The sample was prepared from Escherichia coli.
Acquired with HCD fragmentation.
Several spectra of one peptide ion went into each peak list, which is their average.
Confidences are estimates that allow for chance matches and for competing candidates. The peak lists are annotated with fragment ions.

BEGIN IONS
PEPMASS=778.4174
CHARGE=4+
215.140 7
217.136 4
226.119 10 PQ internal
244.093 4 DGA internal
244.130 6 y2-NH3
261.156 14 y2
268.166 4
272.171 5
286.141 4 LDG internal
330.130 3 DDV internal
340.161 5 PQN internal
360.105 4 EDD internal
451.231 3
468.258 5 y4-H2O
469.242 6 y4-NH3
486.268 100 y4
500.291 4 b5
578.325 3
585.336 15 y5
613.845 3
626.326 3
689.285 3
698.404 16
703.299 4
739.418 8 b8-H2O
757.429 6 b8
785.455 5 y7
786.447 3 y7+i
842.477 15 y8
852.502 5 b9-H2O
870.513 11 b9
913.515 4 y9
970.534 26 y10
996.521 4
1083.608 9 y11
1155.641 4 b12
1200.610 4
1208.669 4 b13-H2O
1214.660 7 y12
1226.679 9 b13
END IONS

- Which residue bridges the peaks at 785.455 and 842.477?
  For a gap of 57.022, the match is glycine (G), with residue mass 57.021.

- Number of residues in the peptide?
  Length: 31 residues.

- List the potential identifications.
  VLVGMGSILLDGAIVEDDVMIGAGSLVPQNK
P(correct): 0.99

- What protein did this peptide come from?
  Protein YrdA (yrdA, P0A9W9), residues 104 to 134.